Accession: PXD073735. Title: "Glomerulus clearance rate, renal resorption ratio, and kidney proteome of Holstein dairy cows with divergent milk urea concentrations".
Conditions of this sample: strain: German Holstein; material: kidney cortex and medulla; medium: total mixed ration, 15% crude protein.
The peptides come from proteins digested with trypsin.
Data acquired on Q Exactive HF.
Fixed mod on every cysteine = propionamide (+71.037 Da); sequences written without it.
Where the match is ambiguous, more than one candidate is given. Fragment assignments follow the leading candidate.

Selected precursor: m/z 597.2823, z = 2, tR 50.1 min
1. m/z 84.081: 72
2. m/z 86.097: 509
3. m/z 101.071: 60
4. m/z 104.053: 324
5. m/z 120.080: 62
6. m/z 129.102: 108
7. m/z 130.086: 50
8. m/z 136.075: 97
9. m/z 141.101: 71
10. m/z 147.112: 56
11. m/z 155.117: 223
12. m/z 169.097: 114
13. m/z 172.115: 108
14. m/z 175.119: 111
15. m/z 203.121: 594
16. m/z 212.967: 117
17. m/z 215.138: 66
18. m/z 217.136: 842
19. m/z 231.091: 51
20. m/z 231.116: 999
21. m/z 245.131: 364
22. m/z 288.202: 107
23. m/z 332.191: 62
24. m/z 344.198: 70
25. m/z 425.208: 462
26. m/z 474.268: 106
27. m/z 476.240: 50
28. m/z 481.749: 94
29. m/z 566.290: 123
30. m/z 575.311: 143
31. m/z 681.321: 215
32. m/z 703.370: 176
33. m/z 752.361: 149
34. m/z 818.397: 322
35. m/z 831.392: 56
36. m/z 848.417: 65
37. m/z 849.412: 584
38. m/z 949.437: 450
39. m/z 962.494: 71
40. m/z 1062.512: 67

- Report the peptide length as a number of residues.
  10 residues in total.

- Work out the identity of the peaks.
  y1+ 175.119
y2+ 288.202
y4+ 474.268
y5+ 575.311
y6+ 703.370
y7+ 818.397
y8+ 949.437
y9+ 1062.512
b2+ 245.131
a2+ 217.136
imm. L/I 86.097
imm. Q 101.071
imm. M 104.053

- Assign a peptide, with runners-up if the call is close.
  * MLMDQTGELR, probability 99%